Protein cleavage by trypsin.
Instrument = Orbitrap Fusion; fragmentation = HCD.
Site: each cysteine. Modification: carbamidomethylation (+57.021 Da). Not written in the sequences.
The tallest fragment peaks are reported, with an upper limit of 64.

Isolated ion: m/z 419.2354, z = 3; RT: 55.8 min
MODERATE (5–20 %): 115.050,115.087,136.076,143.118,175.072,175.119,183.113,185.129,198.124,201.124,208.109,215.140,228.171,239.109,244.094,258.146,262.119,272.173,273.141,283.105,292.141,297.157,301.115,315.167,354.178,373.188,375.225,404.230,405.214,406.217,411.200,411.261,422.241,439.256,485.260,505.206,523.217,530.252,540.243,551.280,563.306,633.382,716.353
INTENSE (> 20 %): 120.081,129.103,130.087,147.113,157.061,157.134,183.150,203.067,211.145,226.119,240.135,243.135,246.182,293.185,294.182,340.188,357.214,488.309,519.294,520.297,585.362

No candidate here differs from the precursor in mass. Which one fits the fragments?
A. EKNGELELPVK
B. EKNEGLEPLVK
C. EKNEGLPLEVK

C, EKNEGLPLEVK. Totals of matched b and y ions: 5 for A, 5 for B and 7 for C.

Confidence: 0.99
Annotated peaks:
m/z 129.10: y1-H2O
m/z 130.09: y1-NH3
m/z 147.11: y1
m/z 228.17: y2-H2O
m/z 240.14: b2-H2O
m/z 246.18: y2
m/z 258.15: b2
m/z 283.11: int. NEG-H2O
m/z 293.19: y5++
m/z 301.12: int. NEG
m/z 340.19: int. PLE
m/z 354.18: b3-H2O
m/z 357.21: y3-H2O
m/z 375.23: y3
m/z 439.26: int. PLEV
m/z 488.31: y4
m/z 540.24: b5-H2O
m/z 585.36: y5